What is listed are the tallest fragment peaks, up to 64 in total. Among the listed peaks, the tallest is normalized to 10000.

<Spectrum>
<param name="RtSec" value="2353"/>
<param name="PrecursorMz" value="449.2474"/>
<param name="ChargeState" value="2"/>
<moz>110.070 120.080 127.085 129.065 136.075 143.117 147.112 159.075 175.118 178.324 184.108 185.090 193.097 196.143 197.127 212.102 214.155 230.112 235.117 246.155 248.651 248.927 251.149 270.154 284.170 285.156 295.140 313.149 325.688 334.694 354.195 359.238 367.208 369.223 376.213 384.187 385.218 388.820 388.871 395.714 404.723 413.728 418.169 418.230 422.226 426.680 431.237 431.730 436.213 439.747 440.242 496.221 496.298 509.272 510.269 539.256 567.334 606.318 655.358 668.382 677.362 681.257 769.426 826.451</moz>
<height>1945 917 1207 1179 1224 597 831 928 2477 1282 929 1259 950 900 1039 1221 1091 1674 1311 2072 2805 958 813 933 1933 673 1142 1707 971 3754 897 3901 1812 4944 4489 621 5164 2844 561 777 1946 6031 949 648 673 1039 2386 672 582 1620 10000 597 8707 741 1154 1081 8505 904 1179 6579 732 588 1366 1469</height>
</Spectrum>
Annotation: [(440.242, "p-H2O++"), (496.298, "y4"), (567.334, "y5"), (668.382, "y6"), (413.728, "y8++"), (385.218, "y7++"), (376.213, "y7-H2O++"), (359.238, "y3"), (334.694, "y6++"), (248.651, "y4++"), (175.118, "y1"), (246.155, "y2"), (404.723, "y8-H2O++"), (110.070, "immonium H"), (284.170, "y5++"), (313.149, "b4-H2O"), (230.112, "b3"), (826.451, "y8"), (769.426, "y7"), (212.102, "b3-H2O"), (129.065, "b2"), (539.256, "b6"), (325.688, "y6-H2O++"), (159.075, "internal GT"), (251.149, "internal HL"), (384.187, "b5-H2O")]
Peptide candidates:
1) AGTTAHLAR	0.99
Calculated mass: 896.4828 Da | Mass error: -2.9 ppm | Bond coverage: 8 of 8 | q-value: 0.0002 | Observed mass: 896.480 Da | Specificity: one end was not made by the enzyme | Residues whose order the peaks leave open: none

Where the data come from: Organisms in this study: Yarrowia lipolytica and Rhodotorula toruloides. Recorded for this sample: strain: IFO0880; material: cells; method: label-free data-dependent acquisition, Orbitrap Fusion Lumos. For digestion, trypsin was used. The data were collected using HCD fragmentation.